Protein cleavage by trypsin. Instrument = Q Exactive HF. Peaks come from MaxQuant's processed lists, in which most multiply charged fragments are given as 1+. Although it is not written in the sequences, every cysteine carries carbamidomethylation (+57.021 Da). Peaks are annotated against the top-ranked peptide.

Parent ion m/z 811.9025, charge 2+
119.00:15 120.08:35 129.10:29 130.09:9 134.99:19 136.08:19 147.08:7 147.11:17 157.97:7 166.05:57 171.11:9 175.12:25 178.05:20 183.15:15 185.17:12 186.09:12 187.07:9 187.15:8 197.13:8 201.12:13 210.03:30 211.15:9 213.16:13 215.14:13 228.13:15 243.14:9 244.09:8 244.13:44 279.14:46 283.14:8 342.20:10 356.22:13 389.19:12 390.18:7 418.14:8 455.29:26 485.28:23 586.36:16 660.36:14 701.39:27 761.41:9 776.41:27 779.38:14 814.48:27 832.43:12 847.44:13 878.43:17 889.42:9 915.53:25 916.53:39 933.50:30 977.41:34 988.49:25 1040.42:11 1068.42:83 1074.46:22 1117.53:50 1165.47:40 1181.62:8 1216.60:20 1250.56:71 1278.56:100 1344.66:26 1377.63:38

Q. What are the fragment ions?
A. 166.05 y1 +M(+15.99); 279.14 y2 +L; 660.36 b5; 889.42 b8 +GDG; 988.49 b9 +V; 1117.53 b10 +E; 1216.60 b11 +V; 1344.66 b12 +Q; 215.14 y2-64; 389.19 y3-18; 283.14 a2; 120.08 imm. F; 136.08 imm. Y

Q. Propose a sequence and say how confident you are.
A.
1. FYVLHGDGVEVQLM(+15.99) - 0.90

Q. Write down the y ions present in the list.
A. y1 and y2.

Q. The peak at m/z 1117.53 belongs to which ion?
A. m/z 1117.53 is labelled b10, which refers to the first 10 residues (FYVLHGDGVE), charge 1+.

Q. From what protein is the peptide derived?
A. Lysine--tRNA ligase, cytoplasmic (KRS1, P15180, Saccharomyces cerevisiae), residues 142 to 155.